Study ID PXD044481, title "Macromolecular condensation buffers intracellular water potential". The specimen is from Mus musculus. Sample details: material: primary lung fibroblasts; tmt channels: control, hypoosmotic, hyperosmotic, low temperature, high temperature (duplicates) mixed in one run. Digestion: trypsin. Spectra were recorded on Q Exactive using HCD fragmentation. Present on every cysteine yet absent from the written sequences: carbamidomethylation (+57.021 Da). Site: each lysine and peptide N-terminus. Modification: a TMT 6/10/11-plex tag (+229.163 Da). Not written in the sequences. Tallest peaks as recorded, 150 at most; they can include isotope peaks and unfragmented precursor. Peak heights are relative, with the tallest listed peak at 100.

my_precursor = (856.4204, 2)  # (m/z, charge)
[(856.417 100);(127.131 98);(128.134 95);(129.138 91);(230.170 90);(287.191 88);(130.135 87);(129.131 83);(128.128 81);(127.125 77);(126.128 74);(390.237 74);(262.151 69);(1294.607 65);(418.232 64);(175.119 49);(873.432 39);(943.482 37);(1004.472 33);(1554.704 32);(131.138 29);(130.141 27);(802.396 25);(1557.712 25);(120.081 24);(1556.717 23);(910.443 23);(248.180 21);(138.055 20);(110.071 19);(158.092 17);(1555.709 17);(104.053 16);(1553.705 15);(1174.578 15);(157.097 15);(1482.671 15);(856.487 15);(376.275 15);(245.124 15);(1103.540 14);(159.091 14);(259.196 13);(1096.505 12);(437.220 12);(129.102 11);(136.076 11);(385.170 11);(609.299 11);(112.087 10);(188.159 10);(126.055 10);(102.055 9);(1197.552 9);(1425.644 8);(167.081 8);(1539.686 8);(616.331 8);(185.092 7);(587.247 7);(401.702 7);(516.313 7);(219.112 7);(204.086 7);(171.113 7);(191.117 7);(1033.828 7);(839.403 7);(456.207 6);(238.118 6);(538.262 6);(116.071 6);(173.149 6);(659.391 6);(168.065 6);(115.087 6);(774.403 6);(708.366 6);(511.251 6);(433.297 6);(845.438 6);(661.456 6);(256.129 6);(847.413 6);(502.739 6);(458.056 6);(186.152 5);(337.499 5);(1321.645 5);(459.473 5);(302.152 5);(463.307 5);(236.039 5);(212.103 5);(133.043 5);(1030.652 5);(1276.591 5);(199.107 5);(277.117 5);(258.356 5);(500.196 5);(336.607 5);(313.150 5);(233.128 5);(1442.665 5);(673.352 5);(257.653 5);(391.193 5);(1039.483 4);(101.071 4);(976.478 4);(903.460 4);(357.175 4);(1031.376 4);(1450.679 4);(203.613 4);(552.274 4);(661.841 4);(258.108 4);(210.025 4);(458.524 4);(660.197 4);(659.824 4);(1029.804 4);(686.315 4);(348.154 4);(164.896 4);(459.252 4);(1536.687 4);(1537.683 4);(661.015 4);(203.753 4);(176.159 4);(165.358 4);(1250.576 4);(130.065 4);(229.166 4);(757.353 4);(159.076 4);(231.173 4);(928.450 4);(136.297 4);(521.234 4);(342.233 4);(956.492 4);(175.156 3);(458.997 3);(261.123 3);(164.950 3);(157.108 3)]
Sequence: GMPTGEAMVAFESR [99%]
Chemical formula: C70[13C]4H119N18[15N]O23S2
Theoretical neutral mass: 1710.8272 Da
Precursor error: -0.6 ppm
Intensity explained: 74%
Bonds covered: 13 of 13
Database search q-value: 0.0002
From protein: RNA-binding protein 12 (Rbm12, Q8R4X3)
Organism: Mus musculus
Peak identities: 175.12 [y1] | 262.15 [y2] | 391.19 [y3] | 538.26 [y4] | 609.30 [y5] | 708.37 [y6] | 839.40 [y7] | 910.44 [y8] | 1039.48 [y9] | 1096.51 [y10] | 1197.55 [y11] | 1294.61 [y12] | 1425.64 [y13] | 287.19 [b1] | 418.23 [b2] | 616.33 [b4] | 673.35 [b5] | 802.40 [b6] | 873.43 [b7] | 1004.47 [b8] | 1103.54 [b9] | 1174.58 [b10] | 1321.65 [b11] | 1450.68 [b12] | 157.11 [y1-18] | 158.09 [y1-17] | 245.12 [y2-17] | 521.23 [y4-17] | 1276.59 [y12-18] | 259.20 [a1] | 390.24 [a2] | 774.40 [a6] | 845.44 [a7] | 976.48 [a8] | 847.41 [p-18^2] | 856.42 [p^2] | 159.08 [internal-TG] | 171.11 [internal-VA] | 191.12 [internal-AF-28] | 199.11 [internal-PT] | 219.11 [internal-AF] | 238.12 [internal-PTG-18] | 256.13 [internal-PTG] | 258.11 [internal-GEA] | 277.12 [internal-FE] | 302.15 [internal-AMV] | 348.15 [internal-AFE] | 385.17 [internal-PTGE] | 456.21 [internal-PTGEA] | 587.25 [internal-PTGEAM] | 102.06 [E immonium] | 104.05 [M immonium] | 112.09 [R-17 immonium] | 120.08 [F immonium] | 230.17 [whole tag] | 126.13 [tag reporter] | 127.13 [tag reporter] | 127.13 [tag reporter] | 128.13 [tag reporter] | 128.13 [tag reporter] | 129.13 [tag reporter] | 129.14 [tag reporter] | 130.14 [tag reporter] | 130.14 [tag reporter] | 131.14 [tag reporter] | 231.17 [whole tag isotope]